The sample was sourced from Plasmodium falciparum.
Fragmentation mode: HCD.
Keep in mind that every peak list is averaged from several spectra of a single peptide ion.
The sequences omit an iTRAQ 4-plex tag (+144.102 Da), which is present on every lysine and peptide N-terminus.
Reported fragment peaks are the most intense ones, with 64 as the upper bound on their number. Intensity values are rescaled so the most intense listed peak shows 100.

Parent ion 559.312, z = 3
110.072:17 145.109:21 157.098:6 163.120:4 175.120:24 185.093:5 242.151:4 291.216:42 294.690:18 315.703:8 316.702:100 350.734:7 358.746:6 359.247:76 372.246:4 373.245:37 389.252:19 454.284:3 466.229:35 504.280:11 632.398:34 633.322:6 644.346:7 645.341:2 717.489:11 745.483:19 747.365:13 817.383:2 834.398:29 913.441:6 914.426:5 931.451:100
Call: KTNIPSNEDLTR
Posterior probability: 0.99
Modifications: only the fixed ones | Molecular formula: C65[13C]6H122N20[15N]2O24 | Calculated mass: 1674.9144 Da | Intensity explained: 72%
Explained peaks:
  145.109 whole tag
  157.098 int PS-CO
  175.120 y1
  185.093 int PS
  316.702 b3^2
  373.245 b4^2
  389.252 y3
  466.229 y8^2
  504.280 y4
  632.398 b3
  633.322 y5
  644.346 b9^2
  717.489 a4
  745.483 b4
  747.365 y6
  834.398 y7
  913.441 y8-H2O
  914.426 y8-NH3
  931.451 y8